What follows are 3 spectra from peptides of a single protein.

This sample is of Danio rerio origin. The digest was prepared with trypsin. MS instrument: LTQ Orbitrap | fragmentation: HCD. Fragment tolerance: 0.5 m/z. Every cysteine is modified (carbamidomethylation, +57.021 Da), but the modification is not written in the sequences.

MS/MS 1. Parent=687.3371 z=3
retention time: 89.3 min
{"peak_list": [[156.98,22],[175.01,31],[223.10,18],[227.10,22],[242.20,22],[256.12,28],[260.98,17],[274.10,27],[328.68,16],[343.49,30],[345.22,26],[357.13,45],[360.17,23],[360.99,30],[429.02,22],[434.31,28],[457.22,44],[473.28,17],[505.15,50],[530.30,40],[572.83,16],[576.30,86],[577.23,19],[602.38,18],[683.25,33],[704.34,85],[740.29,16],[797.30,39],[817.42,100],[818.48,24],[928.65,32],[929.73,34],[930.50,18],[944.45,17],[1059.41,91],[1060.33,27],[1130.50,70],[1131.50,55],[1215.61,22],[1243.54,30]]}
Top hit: NRDAPEGGFDAILQAAVCR
Reliability: almost certain
Alternatives: none in contention
Labelled peaks: y1+ (175.01), y3+ (434.31), b4+ (457.22), y4+ (505.15), b10++ (530.30), y5+ (576.30), y5+ M+1 (577.23), b6+ (683.25), y6+ (704.34), b7+ (740.29), b8+ (797.30), y7+ (817.42), y7+ M+1 (818.48), y8+ (930.50), b9+ (944.45), b10+ (1059.41), b10+ M+1 (1060.33), b11+ (1130.50), b11+ M+1 (1131.50), b12+ (1243.54)

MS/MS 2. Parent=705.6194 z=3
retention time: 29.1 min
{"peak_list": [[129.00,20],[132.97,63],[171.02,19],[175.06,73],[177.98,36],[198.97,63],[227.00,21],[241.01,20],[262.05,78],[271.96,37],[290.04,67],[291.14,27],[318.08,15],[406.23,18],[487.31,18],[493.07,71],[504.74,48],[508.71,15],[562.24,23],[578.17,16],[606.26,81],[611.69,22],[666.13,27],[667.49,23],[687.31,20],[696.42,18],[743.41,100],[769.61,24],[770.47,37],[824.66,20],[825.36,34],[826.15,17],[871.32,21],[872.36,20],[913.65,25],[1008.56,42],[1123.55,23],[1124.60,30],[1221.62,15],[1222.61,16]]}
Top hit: CECQEGEVDHQHLSACR
Reliability: almost certain
Alternatives: none in contention
Labelled peaks: a1+ (132.97), y1+ (175.06), a2+ (262.05), b2-H2O+ (271.96), b2+ (290.04), y2-NH3+ (318.08), y3+ (406.23), y4+ (493.07), y8++ (504.74), y9++ (562.24), b4+ (578.17), y5+ (606.26), y10++ (611.69), y11-H2O++ (667.49), y6+ (743.41), y13++ (769.61), y7+ (871.32), y15++ (913.65), y8+ (1008.56), y9+ (1123.55), y10+ (1222.61)

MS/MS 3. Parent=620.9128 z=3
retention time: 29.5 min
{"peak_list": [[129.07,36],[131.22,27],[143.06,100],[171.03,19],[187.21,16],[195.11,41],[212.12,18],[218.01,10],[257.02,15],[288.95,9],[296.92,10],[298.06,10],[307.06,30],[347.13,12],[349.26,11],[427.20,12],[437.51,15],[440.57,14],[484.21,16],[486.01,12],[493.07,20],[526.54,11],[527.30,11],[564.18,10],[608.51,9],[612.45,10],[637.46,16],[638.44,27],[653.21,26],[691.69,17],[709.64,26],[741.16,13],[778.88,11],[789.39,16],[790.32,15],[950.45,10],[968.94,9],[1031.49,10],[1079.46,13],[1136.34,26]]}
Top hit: GILCSGHGECHCGECK
Reliability: almost certain
Alternatives: none in contention
Labelled peaks: y1-H2O+ (129.07), a2+ (143.06), b2+ (171.03), y2+ (307.06), y4+ (493.07), y13+++ (526.54), y14+++ (564.18), y10++ (637.46), y5+ (653.21), y12++ (709.64), y13++ (789.39), y8+ (1079.46), y9+ (1136.34)

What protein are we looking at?
Integrin beta (itgb5, Q1MSX8).

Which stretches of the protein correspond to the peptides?
NRDAPEGGFDAILQAAVCR (268-286), CECQEGEVDHQHLSACR (524-540), GILCSGHGECHCGECK (586-601).

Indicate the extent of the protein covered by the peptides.
In residues: 52 of 823, or 6%.